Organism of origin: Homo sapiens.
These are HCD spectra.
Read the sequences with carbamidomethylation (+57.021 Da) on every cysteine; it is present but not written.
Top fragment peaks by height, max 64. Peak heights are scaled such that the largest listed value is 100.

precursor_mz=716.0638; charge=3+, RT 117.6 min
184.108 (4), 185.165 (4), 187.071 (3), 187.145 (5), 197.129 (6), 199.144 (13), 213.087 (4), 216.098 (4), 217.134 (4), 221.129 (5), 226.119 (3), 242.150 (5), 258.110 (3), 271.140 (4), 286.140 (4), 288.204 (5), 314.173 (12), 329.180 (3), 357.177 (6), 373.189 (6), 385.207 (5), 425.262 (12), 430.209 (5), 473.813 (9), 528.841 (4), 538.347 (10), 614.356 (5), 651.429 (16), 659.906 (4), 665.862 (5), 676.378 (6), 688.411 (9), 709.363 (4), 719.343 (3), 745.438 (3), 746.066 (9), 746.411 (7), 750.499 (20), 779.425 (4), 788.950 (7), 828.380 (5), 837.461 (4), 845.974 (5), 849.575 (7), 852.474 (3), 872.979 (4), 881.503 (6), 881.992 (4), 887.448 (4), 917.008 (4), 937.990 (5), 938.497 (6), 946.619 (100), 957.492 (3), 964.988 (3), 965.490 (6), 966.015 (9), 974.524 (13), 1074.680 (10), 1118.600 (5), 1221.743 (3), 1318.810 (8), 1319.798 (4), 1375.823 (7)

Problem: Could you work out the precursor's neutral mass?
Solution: Subtract 1.00728 from the m/z and multiply the result by 3: 2145.170 Da.

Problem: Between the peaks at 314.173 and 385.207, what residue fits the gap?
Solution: The two peaks differ by 71.034; this matches alanine (A), residue mass 71.037.

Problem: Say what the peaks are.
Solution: 288.204 = y2 +IR; 425.262 = y3 +H; 538.347 = y4 +L; 651.429 = y5 +L; 750.499 = y6 +V; 849.575 = y7 +V; 946.619 = y8 +P; 473.813 = y8(2+); 1074.680 = y9 +Q; 1221.743 = y10 +F; 1318.810 = y11 +P; 659.906 = y11(2+); 1375.823 = y12 +G; 688.411 = y12(2+); 745.438 = y13(2+) +N; 788.950 = y14(2+) +S; 845.974 = y15(2+) +N; 881.503 = y16(2+) +A; 917.008 = y17(2+) +A; 974.524 = y18(2+) +D; 199.144 = b2 +VV; 314.173 = b3 +D; 385.207 = b4 +A; 828.380 = b9; 837.461 = y15-17(2+); 872.979 = y16-17(2+); 966.015 = y18-17(2+); 187.071 = internal DA; 197.129 = internal PV; 226.119 = internal QP; 258.110 = internal DAA; 286.140 = internal VDA; 357.177 = internal VDAA; 373.189 = internal PFQ; 430.209 = internal GPFQ

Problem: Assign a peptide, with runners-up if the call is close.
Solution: {"VVDAANSNGPFQPVVLLHIR": "99%"}